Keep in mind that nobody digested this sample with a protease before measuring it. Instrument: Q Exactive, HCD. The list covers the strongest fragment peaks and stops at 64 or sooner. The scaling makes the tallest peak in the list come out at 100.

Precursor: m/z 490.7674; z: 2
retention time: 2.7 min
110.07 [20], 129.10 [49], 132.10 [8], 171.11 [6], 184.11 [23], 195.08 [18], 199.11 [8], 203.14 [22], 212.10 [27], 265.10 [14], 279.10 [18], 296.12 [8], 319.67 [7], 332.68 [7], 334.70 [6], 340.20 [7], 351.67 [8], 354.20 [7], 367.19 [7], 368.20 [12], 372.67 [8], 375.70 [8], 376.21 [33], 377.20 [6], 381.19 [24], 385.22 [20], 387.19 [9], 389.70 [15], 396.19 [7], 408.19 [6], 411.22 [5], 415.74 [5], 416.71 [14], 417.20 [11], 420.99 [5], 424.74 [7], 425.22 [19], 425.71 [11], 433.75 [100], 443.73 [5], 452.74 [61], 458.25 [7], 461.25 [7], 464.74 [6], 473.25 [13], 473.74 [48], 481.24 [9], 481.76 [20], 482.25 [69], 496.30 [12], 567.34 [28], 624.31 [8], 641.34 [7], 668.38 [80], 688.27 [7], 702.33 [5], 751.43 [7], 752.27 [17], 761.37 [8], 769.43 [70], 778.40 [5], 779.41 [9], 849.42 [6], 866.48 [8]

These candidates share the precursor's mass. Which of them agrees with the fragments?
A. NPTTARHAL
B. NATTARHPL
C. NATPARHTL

A = NPTTARHAL. For the b and y ions, the match counts are 16 for A, 5 for B and 5 for C.

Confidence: near certain, 99%
Interpreted peaks: 132.10 -> y1 | 203.14 -> y2 | 340.20 -> y3 | 496.30 -> y4 | 567.34 -> y5 | 668.38 -> y6 | 334.70 -> y6²⁺ | 769.43 -> y7 | 385.22 -> y7²⁺ | 866.48 -> y8 | 433.75 -> y8²⁺ | 212.10 -> b2 | 641.34 -> b6 | 778.40 -> b7 | 389.70 -> b7²⁺ | 425.22 -> b8²⁺ | 751.43 -> y7-H2O | 376.21 -> y7-H2O²⁺ | 424.74 -> y8-H2O²⁺ | 195.08 -> b2-NH3 | 296.12 -> b3-NH3 | 396.19 -> b4-H2O | 624.31 -> b6-NH3 | 761.37 -> b7-NH3 | 381.19 -> b7-NH3²⁺ | 416.71 -> b8-NH3²⁺ | 184.11 -> a2 | 481.76 -> prec-H2O²⁺ | 482.25 -> prec-NH3²⁺ | 171.11 -> internal PT-CO | 199.11 -> internal PT | 110.07 -> imm. H